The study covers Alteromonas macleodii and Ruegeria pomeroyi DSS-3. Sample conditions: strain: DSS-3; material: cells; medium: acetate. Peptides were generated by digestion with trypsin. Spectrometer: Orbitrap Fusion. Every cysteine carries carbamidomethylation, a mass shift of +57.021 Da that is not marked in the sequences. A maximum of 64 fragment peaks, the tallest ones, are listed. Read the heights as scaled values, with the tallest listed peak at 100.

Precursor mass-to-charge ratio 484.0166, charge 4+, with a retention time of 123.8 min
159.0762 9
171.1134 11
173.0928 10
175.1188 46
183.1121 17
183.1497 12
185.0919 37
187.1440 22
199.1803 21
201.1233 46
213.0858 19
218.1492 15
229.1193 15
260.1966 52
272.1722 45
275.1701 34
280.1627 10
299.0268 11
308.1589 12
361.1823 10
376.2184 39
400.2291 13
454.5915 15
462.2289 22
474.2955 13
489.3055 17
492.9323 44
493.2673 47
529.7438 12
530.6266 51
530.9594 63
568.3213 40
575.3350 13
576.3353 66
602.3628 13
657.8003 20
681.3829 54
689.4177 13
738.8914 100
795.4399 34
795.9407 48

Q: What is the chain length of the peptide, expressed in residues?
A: 17 residues.

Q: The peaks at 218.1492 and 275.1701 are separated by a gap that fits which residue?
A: The distance between the peaks is 57.0209, which fits the residue mass of glycine (G), 57.0215.

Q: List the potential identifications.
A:
* ETLLDCLRDKLSLTGAK (99%)

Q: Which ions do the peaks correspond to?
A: internal TG at 159.0762 | y2-NH3 at 201.1233 | b2-H2O at 213.0858 | y2 at 218.1492 | internal LD at 229.1193 | y3 at 275.1701 | y4 at 376.2184 | internal RDK at 400.2291 | y12+++ at 454.5915 | y5 at 489.3055 | y13+++ at 492.9323 | y13+++ isotope at 493.2673 | y14+++ at 530.6266 | y14+++ isotope at 530.9594 | y15+++ at 568.3213 | y6 at 576.3353 | y12++ at 681.3829 | y7 at 689.4177 | y13++ at 738.8914 | y14++ at 795.4399 | y14++ isotope at 795.9407